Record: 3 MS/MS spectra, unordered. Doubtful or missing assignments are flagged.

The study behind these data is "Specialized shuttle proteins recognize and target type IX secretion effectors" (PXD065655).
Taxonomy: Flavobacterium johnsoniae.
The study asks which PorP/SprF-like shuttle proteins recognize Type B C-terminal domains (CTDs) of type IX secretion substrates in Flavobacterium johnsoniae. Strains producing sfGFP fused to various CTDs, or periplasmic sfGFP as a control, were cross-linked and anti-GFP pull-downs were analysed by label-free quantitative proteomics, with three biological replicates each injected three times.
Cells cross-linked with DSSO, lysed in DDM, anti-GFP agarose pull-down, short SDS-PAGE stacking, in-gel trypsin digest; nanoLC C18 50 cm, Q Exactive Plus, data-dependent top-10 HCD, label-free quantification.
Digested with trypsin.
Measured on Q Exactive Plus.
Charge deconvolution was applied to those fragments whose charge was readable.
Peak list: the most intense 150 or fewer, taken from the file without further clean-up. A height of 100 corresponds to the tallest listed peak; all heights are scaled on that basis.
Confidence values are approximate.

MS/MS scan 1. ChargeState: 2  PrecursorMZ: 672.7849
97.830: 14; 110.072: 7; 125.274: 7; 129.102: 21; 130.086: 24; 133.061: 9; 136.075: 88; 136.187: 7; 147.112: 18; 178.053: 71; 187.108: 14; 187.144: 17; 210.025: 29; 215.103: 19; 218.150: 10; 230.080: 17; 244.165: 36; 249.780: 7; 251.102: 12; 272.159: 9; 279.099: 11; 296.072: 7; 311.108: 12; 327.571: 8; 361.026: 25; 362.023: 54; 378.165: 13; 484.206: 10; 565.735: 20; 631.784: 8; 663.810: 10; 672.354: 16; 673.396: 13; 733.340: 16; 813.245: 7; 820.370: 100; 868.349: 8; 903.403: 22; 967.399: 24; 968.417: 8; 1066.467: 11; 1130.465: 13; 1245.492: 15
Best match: VDYM(+15.99)SDDD(+57.02)LAK, less likely / VDYM(+15.99)SDD(+57.02)DLAK, less likely / VDYM(+15.99)SD(+57.02)DDLAK, less likely
Neutral mass: 1343.555 Da
Ion assignments, taking the likeliest candidate: 147.112 y(1); 218.150 y(2); 733.340 y(6); 820.370 y(7); 967.399 y(8); 484.206 y(8)++; 1130.465 y(9); 565.735 y(9)++; 1245.492 y(10); 215.103 b(2); 378.165 b(3); 129.102 y(1)-H2O; 130.086 y(1)-NH3; 903.403 y(8)-CH4SO; 1066.467 y(9)-CH4SO; 187.108 a(2); 251.102 DY-CO internal; 279.099 DY internal; 311.108 YM(+15.99) internal; 136.075 Imm-Y

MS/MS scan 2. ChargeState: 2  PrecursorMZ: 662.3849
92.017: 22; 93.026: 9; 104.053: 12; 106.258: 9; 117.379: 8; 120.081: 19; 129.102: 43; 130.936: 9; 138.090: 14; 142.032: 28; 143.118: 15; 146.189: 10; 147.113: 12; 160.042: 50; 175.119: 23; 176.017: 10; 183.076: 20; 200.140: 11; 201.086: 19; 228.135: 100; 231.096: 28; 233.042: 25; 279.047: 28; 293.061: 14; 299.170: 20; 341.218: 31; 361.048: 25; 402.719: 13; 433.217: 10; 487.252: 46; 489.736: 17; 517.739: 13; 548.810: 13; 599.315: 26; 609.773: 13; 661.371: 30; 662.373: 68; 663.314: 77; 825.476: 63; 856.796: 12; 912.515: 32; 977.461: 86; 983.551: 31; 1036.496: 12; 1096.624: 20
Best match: INLASPLKPGE(+57.02)K, more likely than not
Neutral mass: 1322.755 Da
Ion assignments: 147.113 y(1); 487.252 y(4); 825.476 y(7); 912.515 y(8); 983.551 y(9); 1096.624 y(10); 228.135 b(2); 341.218 b(3); 129.102 y(1)-H2O; 200.140 a(2); 299.170 NLA internal

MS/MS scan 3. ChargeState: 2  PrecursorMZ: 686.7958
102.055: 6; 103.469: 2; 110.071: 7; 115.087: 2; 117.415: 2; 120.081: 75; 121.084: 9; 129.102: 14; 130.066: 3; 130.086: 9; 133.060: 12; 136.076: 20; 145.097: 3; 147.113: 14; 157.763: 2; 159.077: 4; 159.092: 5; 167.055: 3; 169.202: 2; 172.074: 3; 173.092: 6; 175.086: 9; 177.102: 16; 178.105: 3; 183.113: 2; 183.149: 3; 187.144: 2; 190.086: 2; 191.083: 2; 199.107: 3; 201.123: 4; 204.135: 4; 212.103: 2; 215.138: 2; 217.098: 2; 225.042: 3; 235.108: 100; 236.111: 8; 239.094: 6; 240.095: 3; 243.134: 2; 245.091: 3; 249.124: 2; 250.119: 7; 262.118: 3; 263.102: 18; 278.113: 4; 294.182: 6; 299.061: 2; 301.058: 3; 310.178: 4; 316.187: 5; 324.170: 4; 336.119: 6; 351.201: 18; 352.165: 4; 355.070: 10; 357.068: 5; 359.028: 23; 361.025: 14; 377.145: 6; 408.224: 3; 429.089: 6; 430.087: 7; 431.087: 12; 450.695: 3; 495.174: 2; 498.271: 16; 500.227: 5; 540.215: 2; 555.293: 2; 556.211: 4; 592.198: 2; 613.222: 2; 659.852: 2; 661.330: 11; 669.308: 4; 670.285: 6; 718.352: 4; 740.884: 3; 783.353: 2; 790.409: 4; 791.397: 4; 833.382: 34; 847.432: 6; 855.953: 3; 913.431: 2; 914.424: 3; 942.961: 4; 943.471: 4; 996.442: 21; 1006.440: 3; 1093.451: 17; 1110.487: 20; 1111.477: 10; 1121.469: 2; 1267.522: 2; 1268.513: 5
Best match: DFNYD(+57.02)YFGFK, more likely than not
Neutral mass: 1371.577 Da
Ion assignments: 147.113 y(1); 294.182 y(2); 351.201 y(3); 498.271 y(4); 661.330 y(5); 833.382 y(6); 996.442 y(7); 1110.487 y(8); 263.102 b(2); 377.145 b(3); 540.215 b(4); 129.102 y(1)-H2O; 130.086 y(1)-NH3; 1093.451 y(8)-NH3; 245.091 b(2)-H2O; 235.108 a(2); 250.119 NY-CO internal; 262.118 FN internal; 278.113 NY internal; 336.119 YD(+57.02) internal; 352.165 FGF internal; 613.222 NYD(+57.02)Y internal; 120.081 Imm-F; 136.076 Imm-Y; 121.084 Imm-F M+1; 236.111 a(2) M+1